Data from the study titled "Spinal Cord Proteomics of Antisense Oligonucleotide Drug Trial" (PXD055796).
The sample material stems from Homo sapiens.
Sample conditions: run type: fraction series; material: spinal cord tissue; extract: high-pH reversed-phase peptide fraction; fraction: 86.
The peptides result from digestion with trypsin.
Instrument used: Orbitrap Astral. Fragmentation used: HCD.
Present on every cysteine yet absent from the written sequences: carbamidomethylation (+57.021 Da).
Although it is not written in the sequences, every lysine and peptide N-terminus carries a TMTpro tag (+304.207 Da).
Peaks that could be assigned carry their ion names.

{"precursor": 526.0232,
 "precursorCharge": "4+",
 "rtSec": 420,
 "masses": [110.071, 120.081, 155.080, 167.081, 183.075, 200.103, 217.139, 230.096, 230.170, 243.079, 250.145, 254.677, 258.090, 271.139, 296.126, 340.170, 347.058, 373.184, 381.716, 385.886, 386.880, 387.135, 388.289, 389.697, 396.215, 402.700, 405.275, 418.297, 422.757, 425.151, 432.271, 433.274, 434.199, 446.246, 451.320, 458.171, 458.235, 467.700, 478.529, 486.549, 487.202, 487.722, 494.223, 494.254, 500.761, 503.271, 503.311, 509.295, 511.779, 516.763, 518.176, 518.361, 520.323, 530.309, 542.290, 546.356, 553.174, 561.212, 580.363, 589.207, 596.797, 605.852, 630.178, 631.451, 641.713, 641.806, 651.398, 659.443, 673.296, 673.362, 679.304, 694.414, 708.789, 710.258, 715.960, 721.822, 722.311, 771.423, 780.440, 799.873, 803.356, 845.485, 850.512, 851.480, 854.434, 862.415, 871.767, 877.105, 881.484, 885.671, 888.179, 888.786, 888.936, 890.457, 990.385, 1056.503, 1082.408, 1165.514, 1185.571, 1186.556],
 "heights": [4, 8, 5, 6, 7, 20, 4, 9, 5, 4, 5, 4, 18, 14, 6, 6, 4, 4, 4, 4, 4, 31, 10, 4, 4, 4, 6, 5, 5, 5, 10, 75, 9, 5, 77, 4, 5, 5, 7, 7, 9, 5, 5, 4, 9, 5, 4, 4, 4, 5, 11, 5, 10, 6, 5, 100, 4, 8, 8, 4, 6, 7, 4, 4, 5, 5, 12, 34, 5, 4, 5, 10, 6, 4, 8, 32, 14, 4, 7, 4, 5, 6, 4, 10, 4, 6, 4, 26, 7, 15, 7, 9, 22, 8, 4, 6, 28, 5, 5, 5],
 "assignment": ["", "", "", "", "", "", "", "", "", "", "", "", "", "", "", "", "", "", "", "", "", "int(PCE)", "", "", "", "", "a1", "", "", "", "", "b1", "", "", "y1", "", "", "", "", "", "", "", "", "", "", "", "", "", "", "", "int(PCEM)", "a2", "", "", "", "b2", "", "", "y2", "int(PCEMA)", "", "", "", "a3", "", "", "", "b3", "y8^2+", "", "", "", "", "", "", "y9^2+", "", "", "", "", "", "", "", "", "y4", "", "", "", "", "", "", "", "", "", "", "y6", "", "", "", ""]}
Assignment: QLLPCEMACNEK
Estimated confidence: 99%
PTMs: only the fixed ones | Calculated mass: 2100.0663 Da | Precursor error: -1.2 ppm | Share of listed intensity explained: 40% | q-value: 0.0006 | Organism: Homo sapiens | Observed mass: 2100.064 Da | Order taken from the database: C5-E6, M7-A8, C9-N10